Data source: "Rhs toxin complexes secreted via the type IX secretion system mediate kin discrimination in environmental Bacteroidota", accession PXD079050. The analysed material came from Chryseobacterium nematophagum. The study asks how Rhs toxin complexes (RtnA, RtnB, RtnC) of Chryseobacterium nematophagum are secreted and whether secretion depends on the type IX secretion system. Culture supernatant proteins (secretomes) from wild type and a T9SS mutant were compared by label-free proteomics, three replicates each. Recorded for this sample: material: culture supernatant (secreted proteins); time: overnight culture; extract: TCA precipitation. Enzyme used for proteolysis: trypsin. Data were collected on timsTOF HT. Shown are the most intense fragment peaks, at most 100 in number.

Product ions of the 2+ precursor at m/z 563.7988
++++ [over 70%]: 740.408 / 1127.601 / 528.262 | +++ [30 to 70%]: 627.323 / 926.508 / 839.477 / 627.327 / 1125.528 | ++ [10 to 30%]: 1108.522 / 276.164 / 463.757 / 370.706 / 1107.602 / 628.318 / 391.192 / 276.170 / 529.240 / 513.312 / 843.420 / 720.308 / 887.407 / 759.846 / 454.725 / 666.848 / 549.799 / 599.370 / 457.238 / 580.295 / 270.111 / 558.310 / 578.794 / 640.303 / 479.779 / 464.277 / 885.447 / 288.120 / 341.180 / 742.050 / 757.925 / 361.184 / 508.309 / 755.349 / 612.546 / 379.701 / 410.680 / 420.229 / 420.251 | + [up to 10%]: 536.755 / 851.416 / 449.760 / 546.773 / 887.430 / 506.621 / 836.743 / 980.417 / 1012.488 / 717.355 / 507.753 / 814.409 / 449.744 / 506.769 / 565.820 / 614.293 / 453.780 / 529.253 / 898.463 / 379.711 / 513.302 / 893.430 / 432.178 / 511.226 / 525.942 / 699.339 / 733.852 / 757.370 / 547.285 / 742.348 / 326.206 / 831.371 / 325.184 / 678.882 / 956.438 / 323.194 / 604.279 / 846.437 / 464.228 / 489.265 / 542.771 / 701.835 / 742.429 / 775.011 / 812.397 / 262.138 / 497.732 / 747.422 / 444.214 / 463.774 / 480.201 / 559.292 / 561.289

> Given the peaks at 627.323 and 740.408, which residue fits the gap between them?
That is a gap of 113.085, so it matches leucine or isoleucine (L/I) (residue mass 113.084).

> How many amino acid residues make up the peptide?
Residue count: 10.

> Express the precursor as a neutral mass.
1125.583 Da, from (m/z − 1.00728) × 2.

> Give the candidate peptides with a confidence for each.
{"AESVLVHDTR": "firm"}

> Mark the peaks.
270.111: b3-H2O, 276.164: y2, 288.120: b3, 370.706: y6(2+), 391.192: y3, 463.757: y8(2+), 511.226: y4-NH3, 627.323: y5, 740.408: y6, 839.477: y7, 926.508: y8

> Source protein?
Hotdog fold thioesterase (D1632_04595, A0A3M7LCJ1), residues 94 to 103.

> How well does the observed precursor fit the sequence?
Expected m/z 563.7962; deviation +4.6 ppm.

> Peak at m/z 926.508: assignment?
m/z 926.508 corresponds to y8, i.e. the last 8 residues (SVLVHDTR), charge 1+.

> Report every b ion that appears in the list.
b3.